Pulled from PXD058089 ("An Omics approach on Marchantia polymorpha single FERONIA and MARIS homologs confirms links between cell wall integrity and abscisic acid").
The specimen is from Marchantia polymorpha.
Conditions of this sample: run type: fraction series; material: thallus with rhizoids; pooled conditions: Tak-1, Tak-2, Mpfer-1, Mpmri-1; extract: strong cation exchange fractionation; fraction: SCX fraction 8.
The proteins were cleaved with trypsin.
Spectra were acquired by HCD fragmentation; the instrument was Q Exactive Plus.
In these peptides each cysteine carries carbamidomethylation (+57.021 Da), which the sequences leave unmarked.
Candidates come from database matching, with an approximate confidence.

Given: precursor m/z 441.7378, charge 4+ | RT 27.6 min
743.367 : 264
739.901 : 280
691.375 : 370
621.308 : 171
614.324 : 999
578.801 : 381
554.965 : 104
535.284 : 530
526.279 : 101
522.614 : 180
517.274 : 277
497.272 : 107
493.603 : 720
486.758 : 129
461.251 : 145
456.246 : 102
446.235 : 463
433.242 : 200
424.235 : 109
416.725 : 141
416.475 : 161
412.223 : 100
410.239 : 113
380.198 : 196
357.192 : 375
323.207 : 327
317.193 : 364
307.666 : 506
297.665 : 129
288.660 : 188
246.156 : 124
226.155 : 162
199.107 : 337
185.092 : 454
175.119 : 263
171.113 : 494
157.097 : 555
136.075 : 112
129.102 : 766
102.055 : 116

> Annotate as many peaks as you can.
{"614.324": "y6+", "493.603": "y14+++", "157.097": "int. PS-CO", "535.284": "y10++", "307.666": "y6++", "171.113": "a2+", "446.235": "y4+", "185.092": "int. PS", "578.801": "y11++", "357.192": "y10+++", "691.375": "y13++", "317.193": "y3+", "199.107": "b2+", "323.207": "int. PPK", "739.901": "y14++", "517.274": "y5+", "743.367": "y7+", "175.119": "y1+", "522.614": "y15+++", "226.155": "int. PK", "416.475": "y16++++", "461.251": "y13+++", "416.725": "y16++++ isotope", "486.758": "y9++", "246.156": "y2+", "102.055": "immonium E", "410.239": "int. SPPK", "554.965": "y16+++", "456.246": "int. PTKE", "526.279": "y10-H2O++"}

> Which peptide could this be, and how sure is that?
  TPSPPKSPTKEPAEAAR (confidence 99%)